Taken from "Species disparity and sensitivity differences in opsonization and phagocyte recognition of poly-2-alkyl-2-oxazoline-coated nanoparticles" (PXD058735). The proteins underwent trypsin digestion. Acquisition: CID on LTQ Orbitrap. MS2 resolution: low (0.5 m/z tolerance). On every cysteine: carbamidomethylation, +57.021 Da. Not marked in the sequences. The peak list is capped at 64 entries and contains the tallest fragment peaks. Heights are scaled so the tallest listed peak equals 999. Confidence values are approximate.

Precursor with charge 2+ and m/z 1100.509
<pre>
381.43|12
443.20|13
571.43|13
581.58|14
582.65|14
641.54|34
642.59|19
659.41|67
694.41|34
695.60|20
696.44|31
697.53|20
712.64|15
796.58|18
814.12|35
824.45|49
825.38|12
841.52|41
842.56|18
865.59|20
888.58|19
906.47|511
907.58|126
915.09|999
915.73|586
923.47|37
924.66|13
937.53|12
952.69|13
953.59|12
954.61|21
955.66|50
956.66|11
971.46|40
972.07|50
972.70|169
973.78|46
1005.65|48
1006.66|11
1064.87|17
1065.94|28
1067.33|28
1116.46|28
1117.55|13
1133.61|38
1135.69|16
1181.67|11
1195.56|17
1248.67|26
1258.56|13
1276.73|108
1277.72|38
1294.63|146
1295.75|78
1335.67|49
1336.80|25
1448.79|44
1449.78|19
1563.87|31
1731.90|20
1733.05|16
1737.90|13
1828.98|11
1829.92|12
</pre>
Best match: EEIPPADLSDQVPDTESETK
How sure: 99%
PTMs: none
Calculated mass: 2199.0067 Da
Cleavages seen: 10 of 19
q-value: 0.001
Identified fragments: y12-18(2+) 659.41 | y6 694.41 | y6 iso1 695.60 | y8 906.47 | y8 iso1 907.58 | y17(2+) 915.09 | y18(2+) 971.46 | y9 1005.65 | y9 iso1 1006.66 | y10 1133.61 | y11 1248.67 | b12-18 1276.73 | b12 1294.63 | b12 iso1 1295.75 | y12 1335.67 | y12 iso1 1336.80 | y13 1448.79 | y13 iso1 1449.78 | y14 1563.87